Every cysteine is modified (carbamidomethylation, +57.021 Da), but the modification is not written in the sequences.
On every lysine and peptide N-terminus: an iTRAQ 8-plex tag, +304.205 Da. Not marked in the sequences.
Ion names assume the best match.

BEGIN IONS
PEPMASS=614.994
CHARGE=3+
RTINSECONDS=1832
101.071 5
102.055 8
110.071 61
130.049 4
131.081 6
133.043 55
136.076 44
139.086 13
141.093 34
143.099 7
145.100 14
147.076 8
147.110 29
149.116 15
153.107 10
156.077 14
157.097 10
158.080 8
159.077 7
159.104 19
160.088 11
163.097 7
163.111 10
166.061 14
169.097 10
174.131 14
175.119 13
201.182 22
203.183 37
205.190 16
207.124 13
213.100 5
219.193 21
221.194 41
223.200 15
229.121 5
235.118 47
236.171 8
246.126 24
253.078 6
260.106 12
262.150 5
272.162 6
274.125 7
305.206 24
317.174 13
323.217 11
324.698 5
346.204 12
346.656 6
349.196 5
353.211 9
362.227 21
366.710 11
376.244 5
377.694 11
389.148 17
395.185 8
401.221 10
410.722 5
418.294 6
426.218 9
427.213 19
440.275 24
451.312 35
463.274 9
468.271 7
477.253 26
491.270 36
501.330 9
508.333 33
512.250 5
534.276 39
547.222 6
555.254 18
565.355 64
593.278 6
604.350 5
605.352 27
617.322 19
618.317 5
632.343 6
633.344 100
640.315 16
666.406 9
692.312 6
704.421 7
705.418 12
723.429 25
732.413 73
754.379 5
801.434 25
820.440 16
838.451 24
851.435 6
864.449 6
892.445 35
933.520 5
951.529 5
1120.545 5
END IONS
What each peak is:
m/z 133.043: imm. C(cam)
m/z 305.206: intact tag
m/z 324.698: y4-H2O++
m/z 353.211: y5-H2O++
m/z 362.227: b1
m/z 410.722: y6-H2O++
m/z 451.312: y1
m/z 477.253: b2
m/z 508.333: y2
m/z 534.276: b3
m/z 565.355: y3
m/z 605.352: a4
m/z 633.344: b4
m/z 666.406: y4
m/z 704.421: a5
m/z 705.418: y5-H2O
m/z 723.429: y5
m/z 732.413: b5
m/z 820.440: y6-H2O
m/z 838.451: y6
m/z 864.449: a6
m/z 892.445: b6
m/z 933.520: y7-H2O
m/z 951.529: y7
m/z 1120.545: b8
Candidate: GDGVVCIDGTGGK, 0.99
Modifications: only the fixed ones; Theoretical neutral mass: 1841.9767 Da; Intensity explained: 39%; Bond coverage: 12 of 12; Observed mass: 1841.960 Da; Specificity: one end was not made by the enzyme

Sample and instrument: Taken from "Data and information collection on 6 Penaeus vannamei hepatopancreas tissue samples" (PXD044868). The material is from Penaeus vannamei. Experimental condition: material: hepatopancreas; treatment: white spot syndrome virus infection; time: 12 h post infection. Enzyme: trypsin. Spectrometer: Q Exactive HF.